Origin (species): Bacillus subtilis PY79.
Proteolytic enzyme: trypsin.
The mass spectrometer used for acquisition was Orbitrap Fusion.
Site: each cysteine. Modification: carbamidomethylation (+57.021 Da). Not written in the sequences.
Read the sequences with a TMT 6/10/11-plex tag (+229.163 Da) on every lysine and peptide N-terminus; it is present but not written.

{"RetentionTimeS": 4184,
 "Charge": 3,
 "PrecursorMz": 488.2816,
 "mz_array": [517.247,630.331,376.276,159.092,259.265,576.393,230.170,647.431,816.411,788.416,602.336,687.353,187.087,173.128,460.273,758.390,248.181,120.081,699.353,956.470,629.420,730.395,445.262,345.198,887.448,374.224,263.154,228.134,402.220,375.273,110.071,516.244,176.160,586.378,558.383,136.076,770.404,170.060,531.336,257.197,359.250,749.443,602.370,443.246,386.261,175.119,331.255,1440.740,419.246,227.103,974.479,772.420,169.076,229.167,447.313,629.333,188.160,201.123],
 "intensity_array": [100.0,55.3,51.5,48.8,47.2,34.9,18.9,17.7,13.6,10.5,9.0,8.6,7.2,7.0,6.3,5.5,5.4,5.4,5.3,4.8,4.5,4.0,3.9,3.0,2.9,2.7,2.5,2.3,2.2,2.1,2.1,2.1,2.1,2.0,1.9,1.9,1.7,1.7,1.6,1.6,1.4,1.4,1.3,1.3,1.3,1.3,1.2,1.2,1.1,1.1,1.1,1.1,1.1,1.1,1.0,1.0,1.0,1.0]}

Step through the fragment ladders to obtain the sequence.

Precursor at m/z 488.2816 and 3+, hence neutral mass 1461.823 Da.

Start at 19.018 (water plus a proton) and follow the y series from the C-terminus:
y1 376.276: +357.258 = K(+229.16)
y3 576.393: +200.117 = a gap that fits L/I + S, or T + V (order open)
y4 647.431: +71.038 = A
Last y ion to whole peptide (MH+): 815.40 = an unresolved gap

b series (read from the N-terminus; start 1.007, a proton):
b1 345.198: +344.191 = D with the terminal +229.16
b2 402.220: +57.022 = G
b3 517.247: +115.027 = D
b4 630.331: +113.084 = L/I
b5 816.411: +186.080 = W
b6 887.448: +71.037 = A
b7 974.479: +87.031 = S
(MH+ - H2O) less the final b ion: 470.34 = a gap that fits K(+229.16) + L/I (order open)

Given the precursor mass, the b ion at 974.479 and the y ion at 376.276 break bonds that are 113.08 apart: L/I

Assigned peptide DGDLWASIK, theoretical mass 1461.823 Da. The mass differences alone cannot distinguish L from I.

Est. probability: 0.99
Explained peaks: 159.092 W immonium, 173.128 SI-28 internal, 201.123 SI internal, 230.170 whole tag, 345.198 b(1), 359.250 y(1)-17, 374.224 a(2), 376.276 y(1), 402.220 b(2), 517.247 b(3), 558.383 y(3)-18, 576.393 y(3), 602.336 a(4), 629.420 y(4)-18, 630.331 b(4), 647.431 y(4), 788.416 a(5), 816.411 b(5), 887.448 b(6), 956.470 b(7)-18, 974.479 b(7)